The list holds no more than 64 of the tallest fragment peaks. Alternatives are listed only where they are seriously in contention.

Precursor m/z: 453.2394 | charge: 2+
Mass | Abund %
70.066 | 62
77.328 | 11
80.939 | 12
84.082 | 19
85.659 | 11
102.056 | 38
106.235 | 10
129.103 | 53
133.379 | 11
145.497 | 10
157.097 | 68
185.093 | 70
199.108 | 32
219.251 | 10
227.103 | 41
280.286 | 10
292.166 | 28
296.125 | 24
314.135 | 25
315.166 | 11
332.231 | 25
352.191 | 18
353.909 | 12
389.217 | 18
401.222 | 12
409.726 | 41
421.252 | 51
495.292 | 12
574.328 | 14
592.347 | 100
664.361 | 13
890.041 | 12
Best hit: SPEPYKGK - 99%
Mods: none; Formula: C41H64N10O13; Calculated mass: 904.4654 Da; Mass error: -1.3 ppm; Cleavages seen: 5 of 7; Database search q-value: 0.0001; From protein: Large ribosomal subunit protein uL6 (rplF, A0ABM5M3Q7); Protein positions: 154-161; Precursor neutral mass: 904.464 Da; Order not shown by the fragments: K6-K8
Fragment matches: 592.347 y5, 185.093 b2, 157.097 a2, 70.066 imm. P, 129.103 y1-H2O, 409.726 y7++, 227.103 internal PE, 102.056 imm. E, 199.108 internal PE-CO, 292.166 internal YK, 314.135 b3, 332.231 y3, 296.125 b3-H2O, 84.082 imm. K-NH3, 352.191 y6-H2O++, 389.217 internal PYK, 495.292 y4

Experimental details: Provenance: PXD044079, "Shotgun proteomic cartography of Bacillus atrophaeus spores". In terms of species, the sample is from Bacillus atrophaeus ATCC 9372. Shotgun proteomics was used to catalogue the proteome of Bacillus atrophaeus spores, a biological indicator used to test decontamination procedures. Four spore protein samples were analysed. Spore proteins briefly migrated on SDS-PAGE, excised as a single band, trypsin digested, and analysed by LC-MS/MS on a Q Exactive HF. Sample conditions: strain: ATCC 9372; material: spores; extract: SDS-PAGE single band, trypsin digest. Cleaved with trypsin. Spectra from Q Exactive HF.